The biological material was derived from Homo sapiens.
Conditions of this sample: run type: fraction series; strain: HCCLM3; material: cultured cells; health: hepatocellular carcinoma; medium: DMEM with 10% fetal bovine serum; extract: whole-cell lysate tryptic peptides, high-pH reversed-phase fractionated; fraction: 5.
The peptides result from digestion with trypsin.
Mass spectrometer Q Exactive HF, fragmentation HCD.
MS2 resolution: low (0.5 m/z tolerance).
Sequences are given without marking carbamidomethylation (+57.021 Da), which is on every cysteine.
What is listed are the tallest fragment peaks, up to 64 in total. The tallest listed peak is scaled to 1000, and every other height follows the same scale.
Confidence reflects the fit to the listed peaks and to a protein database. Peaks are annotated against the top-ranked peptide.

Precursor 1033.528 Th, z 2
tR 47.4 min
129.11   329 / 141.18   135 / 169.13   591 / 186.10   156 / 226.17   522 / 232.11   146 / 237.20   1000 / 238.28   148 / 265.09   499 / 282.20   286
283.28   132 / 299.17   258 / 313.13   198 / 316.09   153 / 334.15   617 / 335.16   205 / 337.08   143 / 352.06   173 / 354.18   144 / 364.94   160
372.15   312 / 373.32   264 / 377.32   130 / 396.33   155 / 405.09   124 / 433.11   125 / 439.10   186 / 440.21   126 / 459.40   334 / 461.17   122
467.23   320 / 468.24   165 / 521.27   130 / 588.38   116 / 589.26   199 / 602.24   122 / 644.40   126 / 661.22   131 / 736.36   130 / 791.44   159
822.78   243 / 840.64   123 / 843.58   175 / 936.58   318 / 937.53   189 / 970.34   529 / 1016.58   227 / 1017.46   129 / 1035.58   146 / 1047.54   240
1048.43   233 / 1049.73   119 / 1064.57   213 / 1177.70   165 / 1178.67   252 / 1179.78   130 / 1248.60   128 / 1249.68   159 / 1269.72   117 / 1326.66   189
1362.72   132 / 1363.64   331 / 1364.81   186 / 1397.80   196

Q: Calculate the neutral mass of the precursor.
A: Neutral mass = 2 × (m/z − 1.00728) = 2065.041 Da.

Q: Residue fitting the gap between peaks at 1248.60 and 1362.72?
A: The match is asparagine (N): gap 114.12, residue mass 114.04.

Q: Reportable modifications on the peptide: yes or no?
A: No modifications to list.

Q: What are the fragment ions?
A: a2+ 237.20 | b3-H2O+ 334.15 | b2+ 265.09 | y4+ 459.40 | y1-H2O+ 129.11 | y9+ 936.58 | y3+ 372.15 | y16++ or y7+ 822.78 | y10-NH3+ 1047.54 | y10+ 1064.57 | y9+ M+1 937.53 | b3+ 352.06 | y11+ 1177.70 | y3-H2O+ 354.18 | y13+ 1362.72 | y12+ 1248.60 | b4-H2O+ 405.09 | y5+ 588.38

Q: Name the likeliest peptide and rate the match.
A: TYSAPAINAIQGGSFESPKK, 99%

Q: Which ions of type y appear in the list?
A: y3, y4, y5, y9, y10, y11, y12 and y13.

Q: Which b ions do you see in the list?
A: b2 and b3.

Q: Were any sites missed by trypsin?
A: 1 left uncut: after K19.